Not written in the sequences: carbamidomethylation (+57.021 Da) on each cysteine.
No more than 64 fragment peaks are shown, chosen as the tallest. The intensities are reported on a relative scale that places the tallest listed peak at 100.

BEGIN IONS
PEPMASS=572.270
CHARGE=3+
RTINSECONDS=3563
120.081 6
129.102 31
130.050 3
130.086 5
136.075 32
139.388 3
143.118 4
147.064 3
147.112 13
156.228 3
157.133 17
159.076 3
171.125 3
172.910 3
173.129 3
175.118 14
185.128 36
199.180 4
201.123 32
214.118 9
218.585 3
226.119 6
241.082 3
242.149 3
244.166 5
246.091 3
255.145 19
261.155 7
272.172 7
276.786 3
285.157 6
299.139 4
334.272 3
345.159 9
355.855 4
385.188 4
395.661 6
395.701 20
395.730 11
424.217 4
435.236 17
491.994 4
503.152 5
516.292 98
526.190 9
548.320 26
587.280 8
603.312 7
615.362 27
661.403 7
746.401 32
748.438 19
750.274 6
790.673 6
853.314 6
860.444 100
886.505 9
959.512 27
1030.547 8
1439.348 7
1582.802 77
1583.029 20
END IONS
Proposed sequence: (pyro)-QGNNEGPASESLLYPR, probability 90%
Molecular formula: C73H111N21O27
Calculated monoisotopic mass: 1713.7958 Da
Share of listed intensity explained: 29%
Cleavages seen: 7 of 15
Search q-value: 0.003
Protein: Glucose transport protein (GTP1, Q26579)
Location: 497-512
Precursor neutral mass: 1713.788 Da
Peak labels: y1 at 175.118; y2 at 272.172; y3 at 435.236; y4 at 548.320; y5 at 661.403; y6 at 748.438; b5 at 526.190; y2-17 at 255.145; y7-17 at 860.444; int. GPA at 226.119; imm(Y) at 136.075

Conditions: Sampled organism(s): Schistosoma mansoni. Sample details: material: esophageal fragment of adult worm; time: adult, 45 days after mouse infection. The enzyme used for digestion was trypsin. Analysis was carried out on Q Exactive HF.